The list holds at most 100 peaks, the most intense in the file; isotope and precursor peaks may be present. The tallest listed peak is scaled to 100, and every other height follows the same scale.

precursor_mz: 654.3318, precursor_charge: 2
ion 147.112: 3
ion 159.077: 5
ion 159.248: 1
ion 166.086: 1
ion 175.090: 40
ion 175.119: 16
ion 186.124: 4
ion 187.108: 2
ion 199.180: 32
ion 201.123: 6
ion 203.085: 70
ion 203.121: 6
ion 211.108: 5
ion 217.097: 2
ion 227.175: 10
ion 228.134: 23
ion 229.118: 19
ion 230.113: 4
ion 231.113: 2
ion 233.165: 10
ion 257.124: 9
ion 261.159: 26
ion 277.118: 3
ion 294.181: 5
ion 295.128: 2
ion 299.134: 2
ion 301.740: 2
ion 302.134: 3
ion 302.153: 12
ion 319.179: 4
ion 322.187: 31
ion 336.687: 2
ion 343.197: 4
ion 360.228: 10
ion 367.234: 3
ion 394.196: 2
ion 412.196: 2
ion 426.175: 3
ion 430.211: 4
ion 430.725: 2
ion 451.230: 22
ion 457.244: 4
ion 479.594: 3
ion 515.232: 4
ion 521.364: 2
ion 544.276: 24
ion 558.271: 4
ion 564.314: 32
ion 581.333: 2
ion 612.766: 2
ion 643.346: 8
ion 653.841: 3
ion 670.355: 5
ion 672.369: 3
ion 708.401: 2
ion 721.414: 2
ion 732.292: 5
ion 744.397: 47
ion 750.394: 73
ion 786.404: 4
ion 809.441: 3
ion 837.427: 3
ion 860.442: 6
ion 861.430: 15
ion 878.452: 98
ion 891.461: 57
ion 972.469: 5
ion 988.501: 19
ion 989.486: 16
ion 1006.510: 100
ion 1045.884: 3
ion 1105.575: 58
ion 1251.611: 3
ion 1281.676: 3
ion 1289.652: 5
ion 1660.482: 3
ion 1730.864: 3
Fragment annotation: y1 +R at 175.119 | y2 +F at 322.187 | y3 +E at 451.230 | y4 +L at 564.314 | y5 +W at 750.394 | y6 +Q at 878.452 | y7 +Q at 1006.510 | y8 +V at 1105.575 | b2 +AM at 203.085 | b3 +V at 302.153 | b4 +Q at 430.211 | b5 +Q at 558.271 | y6-H2O at 860.442 | y6-NH3 at 861.430 | y6-H2O(2+) at 430.725 | y7-H2O at 988.501 | y7-NH3 at 989.486 | b4-H2O at 412.196 | a2 at 175.090 | int(VQ) at 228.134 | int(QQ) at 257.124 | int(EF) at 277.118
Peptide call: AMVQQWLEFR, 0.99
Modified residues: none
Monoisotopic mass: 1306.6492 Da
Mass error: -0.1 ppm
Protein match: Eukaryotic translation elongation factor 1 epsilon-1 (Eef1e1, Q9D1M4)
Protein's organism: Mus musculus
Observed mass: 1306.649 Da
Order taken from the database: A1-M2

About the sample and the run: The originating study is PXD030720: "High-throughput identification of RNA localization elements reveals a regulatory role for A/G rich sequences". The sample was sourced from Mus musculus. Recorded for this sample: material: RNA pull-down eluate from differentiated neuronal cell lysate; extract: desthiobiotinylated RNA affinity purification. For digestion, trypsin was used. Instrument used: Q Exactive HF. The software merged each recognised isotope cluster into one peak at charge 1.